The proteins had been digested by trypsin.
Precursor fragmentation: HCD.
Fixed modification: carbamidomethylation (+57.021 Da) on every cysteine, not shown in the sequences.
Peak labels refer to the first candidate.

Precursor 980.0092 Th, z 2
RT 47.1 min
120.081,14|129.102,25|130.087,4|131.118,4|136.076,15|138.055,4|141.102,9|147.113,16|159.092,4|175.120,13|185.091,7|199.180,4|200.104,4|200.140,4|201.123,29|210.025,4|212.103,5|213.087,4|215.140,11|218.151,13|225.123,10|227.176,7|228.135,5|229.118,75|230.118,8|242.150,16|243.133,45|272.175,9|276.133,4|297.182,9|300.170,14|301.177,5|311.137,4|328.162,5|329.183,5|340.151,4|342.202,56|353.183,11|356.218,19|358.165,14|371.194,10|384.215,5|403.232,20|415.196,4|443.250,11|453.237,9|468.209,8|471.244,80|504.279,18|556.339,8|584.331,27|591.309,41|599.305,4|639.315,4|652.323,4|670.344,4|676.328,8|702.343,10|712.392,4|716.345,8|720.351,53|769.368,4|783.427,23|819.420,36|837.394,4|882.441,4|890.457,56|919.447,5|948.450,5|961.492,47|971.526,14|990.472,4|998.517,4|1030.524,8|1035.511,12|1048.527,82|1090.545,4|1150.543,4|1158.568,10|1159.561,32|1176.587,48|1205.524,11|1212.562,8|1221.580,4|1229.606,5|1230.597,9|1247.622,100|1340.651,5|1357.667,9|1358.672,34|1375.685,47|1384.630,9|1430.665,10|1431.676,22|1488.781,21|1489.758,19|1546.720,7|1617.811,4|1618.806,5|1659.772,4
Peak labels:
* 129.10 = y1-H2O
* 130.09 = y1-NH3
* 147.11 = y1
* 199.18 = int LL-CO
* 200.10 = int QA
* 200.14 = y2-H2O
* 201.12 = a2
* 215.14 = int LE-CO
* 218.15 = y2
* 225.12 = int LE-H2O
* 227.18 = int LL
* 229.12 = b2
* 242.15 = int LQ
* 243.13 = int LE
* 328.16 = int QAQ
* 329.18 = y3-NH3
* 342.20 = b3
* 353.18 = int ELQ-H2O
* 356.22 = int LLE
* 371.19 = int ELQ
* 403.23 = y4
* 415.20 = int QAQS
* 443.25 = a4
* 453.24 = b4-H2O
* 471.24 = b4
* 504.28 = y5
* 584.33 = b5
* 591.31 = y6
* 702.34 = y7-H2O
* 712.39 = b6
* 720.35 = y7
* 783.43 = b7
* 819.42 = y8
* 890.46 = y9
* 961.49 = y10
* 998.52 = b9
* 1030.52 = y11-H2O
* 1048.53 = y11
* 1158.57 = y12-H2O
* 1159.56 = y12-NH3
* 1176.59 = y12
* 1229.61 = y13-H2O
* 1230.60 = y13-NH3
* 1247.62 = y13
* 1357.67 = y14-H2O
* 1358.67 = y14-NH3
* 1375.69 = y14
* 1488.78 = y15
* 1617.81 = y16
* 1618.81 = y16 13C
Interpretation: DLLELQAQSAAVESTGQAK 0.99
Theoretical neutral mass: 1957.9956 Da | Share of listed intensity explained: 77% | Bonds covered: 16 of 18 | Stretches of unproven order: D1-L2, G16-Q17